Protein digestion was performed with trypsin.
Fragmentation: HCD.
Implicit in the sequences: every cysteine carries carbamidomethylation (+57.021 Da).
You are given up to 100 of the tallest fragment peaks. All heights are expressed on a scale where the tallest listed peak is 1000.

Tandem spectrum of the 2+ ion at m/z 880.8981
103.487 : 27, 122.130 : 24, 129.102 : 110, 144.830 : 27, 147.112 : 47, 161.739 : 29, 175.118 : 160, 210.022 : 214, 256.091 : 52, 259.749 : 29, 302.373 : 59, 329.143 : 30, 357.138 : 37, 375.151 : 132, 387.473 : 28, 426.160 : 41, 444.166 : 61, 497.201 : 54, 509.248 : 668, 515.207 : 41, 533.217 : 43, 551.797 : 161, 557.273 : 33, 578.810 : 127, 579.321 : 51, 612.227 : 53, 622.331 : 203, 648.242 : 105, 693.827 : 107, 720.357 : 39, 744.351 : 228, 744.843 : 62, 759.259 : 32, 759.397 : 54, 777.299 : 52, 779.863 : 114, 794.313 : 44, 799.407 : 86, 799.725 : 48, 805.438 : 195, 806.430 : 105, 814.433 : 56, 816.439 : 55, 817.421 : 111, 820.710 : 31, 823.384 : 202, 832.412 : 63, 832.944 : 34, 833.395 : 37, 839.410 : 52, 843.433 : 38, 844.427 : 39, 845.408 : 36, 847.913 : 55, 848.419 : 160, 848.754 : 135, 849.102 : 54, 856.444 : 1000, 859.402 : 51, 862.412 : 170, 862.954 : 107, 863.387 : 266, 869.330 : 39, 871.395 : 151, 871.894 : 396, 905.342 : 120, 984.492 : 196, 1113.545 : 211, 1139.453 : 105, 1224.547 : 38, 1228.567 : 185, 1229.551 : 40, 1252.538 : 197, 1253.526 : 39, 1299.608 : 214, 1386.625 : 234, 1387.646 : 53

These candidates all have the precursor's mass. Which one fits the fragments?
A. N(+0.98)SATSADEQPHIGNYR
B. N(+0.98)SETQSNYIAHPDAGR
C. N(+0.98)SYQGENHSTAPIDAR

Best fit: A

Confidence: confident, 99%
Fragment matches:
y1 175.118
b3-18 256.091
b4-18 357.138
b4 375.151
b5-18 444.166
y4 509.248
b6-18 515.207
b6 533.217
y9^2+ 557.273
y5 622.331
b7 648.242
y12^2+ 693.827
y13^2+ 744.351
y6 759.397
b8 777.299
y14^2+ 779.863
y15^2+ 823.384
y7-17 839.410
y7 856.444
p-18^2+ 871.894
b9 905.342
y8 984.492
y9 1113.545
b11 1139.453
a12 1224.547
y10 1228.567
b12 1252.538
y11 1299.608
y12 1386.625